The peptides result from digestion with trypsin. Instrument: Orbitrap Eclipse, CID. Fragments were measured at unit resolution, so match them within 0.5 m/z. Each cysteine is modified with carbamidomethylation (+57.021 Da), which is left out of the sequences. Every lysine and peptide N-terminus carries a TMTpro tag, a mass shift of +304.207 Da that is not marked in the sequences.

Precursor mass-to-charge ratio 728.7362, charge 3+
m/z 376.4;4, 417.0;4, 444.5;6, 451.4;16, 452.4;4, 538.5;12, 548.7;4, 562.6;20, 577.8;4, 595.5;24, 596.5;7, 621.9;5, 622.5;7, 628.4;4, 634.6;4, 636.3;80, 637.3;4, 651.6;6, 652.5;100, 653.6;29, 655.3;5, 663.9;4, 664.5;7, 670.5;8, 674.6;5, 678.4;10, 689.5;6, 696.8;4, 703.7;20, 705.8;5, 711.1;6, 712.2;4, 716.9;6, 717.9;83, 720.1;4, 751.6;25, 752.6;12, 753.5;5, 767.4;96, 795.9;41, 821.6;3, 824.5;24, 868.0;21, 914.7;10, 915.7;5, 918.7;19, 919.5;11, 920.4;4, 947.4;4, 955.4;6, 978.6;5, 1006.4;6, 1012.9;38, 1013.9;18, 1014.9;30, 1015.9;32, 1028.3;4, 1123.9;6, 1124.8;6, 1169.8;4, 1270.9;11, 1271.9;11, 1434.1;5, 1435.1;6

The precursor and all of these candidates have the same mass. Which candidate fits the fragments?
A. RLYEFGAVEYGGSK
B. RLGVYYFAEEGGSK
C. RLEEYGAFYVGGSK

Choice C (RLEEYGAFYVGGSK). Matching the b and y ions to the spectrum gives 7 for A, 6 for B and 17 for C.

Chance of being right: 0.99
Assignments: {"376.4": "y5++", "417.0": "b4++", "451.4": "y1+", "452.4": "y1+ iso1", "538.5": "y2+", "562.6": "b7++", "595.5": "y3+", "596.5": "y3+ iso1", "634.6": "y4-H2O+", "636.3": "b8++", "652.5": "y4+", "653.6": "y4+ iso1", "703.7": "b3+", "717.9": "b9++", "751.6": "y5+", "752.6": "y5+ iso1", "767.4": "b10++", "795.9": "b11++", "914.7": "y6+", "915.7": "y6+ iso1", "978.6": "b5-NH3+", "1123.9": "b7+", "1124.8": "b7+ iso1", "1270.9": "b8+"}